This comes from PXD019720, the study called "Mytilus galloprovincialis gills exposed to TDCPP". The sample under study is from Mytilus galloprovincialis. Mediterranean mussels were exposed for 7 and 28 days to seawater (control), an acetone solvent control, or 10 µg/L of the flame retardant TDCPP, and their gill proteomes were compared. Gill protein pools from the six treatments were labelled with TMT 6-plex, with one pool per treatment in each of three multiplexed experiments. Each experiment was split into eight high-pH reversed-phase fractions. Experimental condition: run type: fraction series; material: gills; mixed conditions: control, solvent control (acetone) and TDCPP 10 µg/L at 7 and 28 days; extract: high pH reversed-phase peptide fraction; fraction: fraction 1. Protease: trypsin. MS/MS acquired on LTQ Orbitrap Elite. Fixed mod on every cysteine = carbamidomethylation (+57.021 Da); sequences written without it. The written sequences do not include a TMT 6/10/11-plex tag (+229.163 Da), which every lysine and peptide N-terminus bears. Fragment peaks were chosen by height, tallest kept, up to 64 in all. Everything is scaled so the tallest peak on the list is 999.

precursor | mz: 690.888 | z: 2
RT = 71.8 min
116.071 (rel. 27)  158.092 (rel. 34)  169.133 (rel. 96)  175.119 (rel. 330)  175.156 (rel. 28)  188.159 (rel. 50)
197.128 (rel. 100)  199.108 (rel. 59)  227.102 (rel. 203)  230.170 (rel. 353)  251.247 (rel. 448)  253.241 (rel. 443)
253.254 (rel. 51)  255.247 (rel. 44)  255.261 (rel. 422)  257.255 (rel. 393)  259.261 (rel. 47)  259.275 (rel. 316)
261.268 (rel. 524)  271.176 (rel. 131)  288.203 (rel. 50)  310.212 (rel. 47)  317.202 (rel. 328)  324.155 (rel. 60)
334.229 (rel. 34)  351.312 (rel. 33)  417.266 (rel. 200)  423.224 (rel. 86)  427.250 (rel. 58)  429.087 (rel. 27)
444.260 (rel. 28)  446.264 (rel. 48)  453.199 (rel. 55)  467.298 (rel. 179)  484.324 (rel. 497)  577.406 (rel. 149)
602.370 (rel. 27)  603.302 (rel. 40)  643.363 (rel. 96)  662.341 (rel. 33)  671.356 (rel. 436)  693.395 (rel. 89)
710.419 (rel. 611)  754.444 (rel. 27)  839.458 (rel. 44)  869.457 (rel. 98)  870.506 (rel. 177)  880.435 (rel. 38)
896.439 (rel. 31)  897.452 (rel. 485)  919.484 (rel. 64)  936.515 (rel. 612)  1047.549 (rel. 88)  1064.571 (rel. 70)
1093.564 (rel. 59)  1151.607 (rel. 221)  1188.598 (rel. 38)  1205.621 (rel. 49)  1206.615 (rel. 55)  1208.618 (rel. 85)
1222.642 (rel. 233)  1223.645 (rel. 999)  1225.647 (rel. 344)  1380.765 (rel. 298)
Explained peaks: 175.119 = y1 +R, 288.203 = y2 +I, 484.324 = y4 +PV, 710.419 = y6 +PE, 839.458 = y7 +E, 936.515 = y8 +P, 1064.571 = y9 +Q, 317.202 = b1 +S, 671.356 = b4 +QPE, 897.452 = b6 +PE, 1093.564 = b8 +PV, 158.092 = y1-NH3, 271.176 = y2-NH3, 467.298 = y4-NH3, 693.395 = y6-NH3, 919.484 = y8-NH3, 1047.549 = y9-NH3, 427.250 = b2-H2O, 417.266 = a2, 643.363 = a4, 869.457 = a6, 1380.765 = prec, 310.212 = int. PVI, 324.155 = int. PEP, 423.224 = int. PEPV, 453.199 = int. PEPE, 230.170 = tag ion
Proposed sequence: SQPEPEPVIR, 0.99
Molecular formula: C58[13C]4H102N15[15N]O19; Monoisotopic mass: 1379.7612 Da; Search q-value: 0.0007; Measured neutral mass: 1379.761 Da; Residues whose order the peaks leave open: P5-E6, P7-V8